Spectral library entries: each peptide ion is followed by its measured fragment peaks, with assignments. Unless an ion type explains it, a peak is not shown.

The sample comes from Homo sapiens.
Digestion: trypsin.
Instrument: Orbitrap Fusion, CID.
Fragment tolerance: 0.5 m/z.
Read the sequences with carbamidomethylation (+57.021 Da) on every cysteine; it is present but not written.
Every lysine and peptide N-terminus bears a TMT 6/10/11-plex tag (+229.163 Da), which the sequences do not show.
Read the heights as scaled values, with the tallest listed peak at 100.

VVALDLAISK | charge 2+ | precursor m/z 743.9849
Mz=329.2, relInt=21, ion=b_1
Mz=428.3, relInt=16, ion=b_2
Mz=463.2, relInt=31, ion=y_2
Mz=499.3, relInt=21, ion=b_3
Mz=576.3, relInt=29, ion=y_3
Mz=584.4, relInt=19, ion=a_4
Mz=612.4, relInt=21, ion=b_4
Mz=647.5, relInt=20, ion=y_4
Mz=709.4, relInt=53, ion=b_5-H2O
Mz=727.5, relInt=63, ion=b_5
Mz=734.9, relInt=51, ion=prec-H2O²⁺
Mz=760.3, relInt=100, ion=y_5
Mz=840.4, relInt=17, ion=b_6
Mz=875.3, relInt=32, ion=y_6
Mz=911.6, relInt=32, ion=b_7
Mz=988.6, relInt=18, ion=y_7
Mz=1024.6, relInt=19, ion=b_8
Mz=1059.6, relInt=21, ion=y_8
Mz=1111.5, relInt=30, ion=b_9
Mz=1158.7, relInt=40, ion=y_9
Match probability: 99%

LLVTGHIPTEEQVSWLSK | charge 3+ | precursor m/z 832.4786
Mz=376.2, relInt=34, ion=y_1
Mz=425.9, relInt=32, ion=b_6²⁺
Mz=463.2, relInt=90, ion=y_2
Mz=482.4, relInt=22, ion=b_7²⁺
Mz=531.3, relInt=31, ion=b_8²⁺
Mz=576.3, relInt=44, ion=y_3
Mz=701.5, relInt=28, ion=b_11-H2O²⁺
Mz=710.4, relInt=24, ion=b_11²⁺
Mz=713.5, relInt=21, ion=b_5
Mz=762.4, relInt=46, ion=y_4
Mz=763.4, relInt=18, ion=y_4 isotope
Mz=765.4, relInt=18, ion=b_12-H2O²⁺
Mz=767.0, relInt=100, ion=y_11²⁺
Mz=774.6, relInt=69, ion=b_12²⁺
Mz=824.4, relInt=29, ion=b_13²⁺
Mz=849.4, relInt=80, ion=y_5
Mz=858.7, relInt=60, ion=b_14-H2O²⁺
Mz=867.7, relInt=50, ion=b_14²⁺
Mz=960.7, relInt=36, ion=b_15²⁺
Mz=963.6, relInt=90, ion=b_7
Mz=964.6, relInt=53, ion=b_7 isotope
Mz=1017.2, relInt=84, ion=b_16²⁺
Mz=1051.7, relInt=20, ion=b_17-H2O²⁺
Mz=1060.8, relInt=36, ion=b_17²⁺
Mz=1205.6, relInt=18, ion=y_8
Mz=1532.7, relInt=27, ion=y_11
Mz=1533.7, relInt=25, ion=y_11 isotope
Match probability: 99%